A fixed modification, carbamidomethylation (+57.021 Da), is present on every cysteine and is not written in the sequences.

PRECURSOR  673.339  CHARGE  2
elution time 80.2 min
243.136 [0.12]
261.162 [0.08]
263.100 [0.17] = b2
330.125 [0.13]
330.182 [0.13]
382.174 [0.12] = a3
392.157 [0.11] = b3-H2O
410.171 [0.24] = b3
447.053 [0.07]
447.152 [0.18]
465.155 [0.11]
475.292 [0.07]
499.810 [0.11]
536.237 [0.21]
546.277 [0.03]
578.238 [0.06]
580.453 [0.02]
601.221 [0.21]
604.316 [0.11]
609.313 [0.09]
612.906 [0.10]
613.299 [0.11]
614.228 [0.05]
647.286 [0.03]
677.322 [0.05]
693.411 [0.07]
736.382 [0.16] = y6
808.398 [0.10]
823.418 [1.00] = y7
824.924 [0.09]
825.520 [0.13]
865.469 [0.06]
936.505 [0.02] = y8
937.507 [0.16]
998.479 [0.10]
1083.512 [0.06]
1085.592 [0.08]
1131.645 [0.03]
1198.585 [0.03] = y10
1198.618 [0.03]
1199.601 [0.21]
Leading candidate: FDFISFDDVLK (prob. 99%)
PTMs: none
Molecular formula: C65H92N12O19
Monoisotopic mass: 1344.6602 Da
Matched intensity: 37%
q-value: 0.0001

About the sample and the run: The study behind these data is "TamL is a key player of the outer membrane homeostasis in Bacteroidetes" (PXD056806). This one is from Flavobacterium johnsoniae. Conditions of this sample: medium: CYE medium. Proteins were digested with trypsin. Acquisition was done on timsTOF Pro.